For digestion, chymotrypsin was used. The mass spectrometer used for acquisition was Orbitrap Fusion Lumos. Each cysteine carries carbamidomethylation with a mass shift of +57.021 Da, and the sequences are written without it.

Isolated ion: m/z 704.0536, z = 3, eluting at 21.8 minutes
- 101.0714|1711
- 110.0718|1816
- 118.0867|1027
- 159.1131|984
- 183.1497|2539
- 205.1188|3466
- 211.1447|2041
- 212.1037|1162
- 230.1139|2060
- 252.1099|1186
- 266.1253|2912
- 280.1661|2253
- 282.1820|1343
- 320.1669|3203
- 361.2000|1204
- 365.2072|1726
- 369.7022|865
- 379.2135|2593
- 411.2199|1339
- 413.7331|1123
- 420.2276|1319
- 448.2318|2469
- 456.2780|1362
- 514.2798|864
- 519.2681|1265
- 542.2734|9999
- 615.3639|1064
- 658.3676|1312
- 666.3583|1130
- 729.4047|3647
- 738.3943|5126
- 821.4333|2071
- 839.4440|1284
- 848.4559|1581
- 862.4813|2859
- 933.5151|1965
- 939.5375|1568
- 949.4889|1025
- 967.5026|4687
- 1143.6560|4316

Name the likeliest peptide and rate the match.
HQIYPVTQPLAPVHNPISV
Assignment confidence: 99%

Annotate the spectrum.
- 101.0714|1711 immonium Q
- 110.0718|1816 immonium H
- 118.0867|1027 y1
- 159.1131|984 ?
- 183.1497|2539 int PL-28
- 205.1188|3466 y2
- 211.1447|2041 int PL
- 212.1037|1162 int NP
- 230.1139|2060 int TQ
- 252.1099|1186 int HN
- 266.1253|2912 b2
- 280.1661|2253 ?
- 282.1820|1343 int PLA
- 320.1669|3203 b5^2+
- 361.2000|1204 b3-18
- 365.2072|1726 ?
- 369.7022|865 b6^2+
- 379.2135|2593 b3
- 411.2199|1339 b7-18^2+
- 413.7331|1123 ?
- 420.2276|1319 b7^2+
- 448.2318|2469 int PVHN
- 456.2780|1362 ?
- 514.2798|864 a4
- 519.2681|1265 ?
- 542.2734|9999 b4
- 615.3639|1064 int PLAPVH
- 658.3676|1312 y18^3+
- 666.3583|1130 y6
- 729.4047|3647 ?
- 738.3943|5126 b6
- 821.4333|2071 b7-18
- 839.4440|1284 b7
- 848.4559|1581 b15^2+
- 862.4813|2859 y8
- 933.5151|1965 y9
- 939.5375|1568 ?
- 949.4889|1025 b8-18
- 967.5026|4687 b8
- 1143.6560|4316 y11